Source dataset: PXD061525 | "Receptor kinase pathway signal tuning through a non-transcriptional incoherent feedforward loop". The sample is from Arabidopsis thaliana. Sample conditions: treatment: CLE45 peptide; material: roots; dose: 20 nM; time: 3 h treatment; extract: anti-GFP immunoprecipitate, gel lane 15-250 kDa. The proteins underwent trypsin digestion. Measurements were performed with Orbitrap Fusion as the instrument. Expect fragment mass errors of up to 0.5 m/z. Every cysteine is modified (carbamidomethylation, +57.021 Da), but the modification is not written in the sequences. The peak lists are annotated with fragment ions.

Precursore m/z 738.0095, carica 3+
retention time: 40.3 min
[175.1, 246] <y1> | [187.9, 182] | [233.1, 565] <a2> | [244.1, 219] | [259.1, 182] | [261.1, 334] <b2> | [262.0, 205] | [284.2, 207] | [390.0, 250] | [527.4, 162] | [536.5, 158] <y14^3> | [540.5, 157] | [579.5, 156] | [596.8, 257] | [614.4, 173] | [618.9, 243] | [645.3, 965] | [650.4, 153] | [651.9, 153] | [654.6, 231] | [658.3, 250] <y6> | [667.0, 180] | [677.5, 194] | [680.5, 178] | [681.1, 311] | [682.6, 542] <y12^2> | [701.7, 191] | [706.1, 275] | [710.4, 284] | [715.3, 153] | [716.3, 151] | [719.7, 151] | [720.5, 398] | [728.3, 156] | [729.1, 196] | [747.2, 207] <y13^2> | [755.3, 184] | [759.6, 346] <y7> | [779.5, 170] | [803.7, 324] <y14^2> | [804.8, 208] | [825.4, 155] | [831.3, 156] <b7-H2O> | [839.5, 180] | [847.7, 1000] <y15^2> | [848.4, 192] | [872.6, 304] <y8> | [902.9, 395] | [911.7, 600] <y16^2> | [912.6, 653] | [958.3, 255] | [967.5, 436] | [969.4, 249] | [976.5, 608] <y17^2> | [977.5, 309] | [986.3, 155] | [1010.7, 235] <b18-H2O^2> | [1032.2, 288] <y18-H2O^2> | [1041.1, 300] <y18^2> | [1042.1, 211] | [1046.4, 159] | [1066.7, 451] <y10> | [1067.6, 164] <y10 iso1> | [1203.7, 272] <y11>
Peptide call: MEEESNECHGHITSLAVLR
P(correct): 99%
Alternatives: n/a
Mods: only the fixed ones | Formula: C90H146N28O33S2 | Monoisotopic mass: 2211.0049 Da | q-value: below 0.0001 | Observed mass: 2211.007 Da